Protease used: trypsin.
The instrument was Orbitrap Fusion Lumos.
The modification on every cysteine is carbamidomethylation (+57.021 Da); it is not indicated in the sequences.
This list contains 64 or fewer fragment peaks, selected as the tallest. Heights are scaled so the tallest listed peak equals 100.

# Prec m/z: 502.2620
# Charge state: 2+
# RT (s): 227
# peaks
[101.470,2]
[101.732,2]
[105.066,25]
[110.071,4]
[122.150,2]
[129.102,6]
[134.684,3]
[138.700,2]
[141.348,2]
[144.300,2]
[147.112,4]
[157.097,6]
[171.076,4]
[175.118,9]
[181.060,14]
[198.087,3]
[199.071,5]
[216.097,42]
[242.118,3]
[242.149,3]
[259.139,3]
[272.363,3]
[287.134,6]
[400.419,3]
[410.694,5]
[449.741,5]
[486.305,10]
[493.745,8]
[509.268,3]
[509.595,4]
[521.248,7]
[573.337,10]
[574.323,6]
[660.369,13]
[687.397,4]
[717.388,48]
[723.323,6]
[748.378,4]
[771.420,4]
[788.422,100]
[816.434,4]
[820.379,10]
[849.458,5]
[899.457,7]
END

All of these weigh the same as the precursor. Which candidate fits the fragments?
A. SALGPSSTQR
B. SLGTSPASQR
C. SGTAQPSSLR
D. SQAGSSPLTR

Choice D (SQAGSSPLTR).

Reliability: high, 99%
Peak annotations:
y(1): 175.12
b(2)-H2O: 198.09
b(2)-NH3: 199.07
b(2): 216.10
a(3): 259.14
b(3): 287.13
y(9)-H2O++: 449.74
y(4): 486.31
p-NH3++: 493.75
y(5): 573.34
y(6): 660.37
y(7): 717.39
y(8): 788.42
y(9)-NH3: 899.46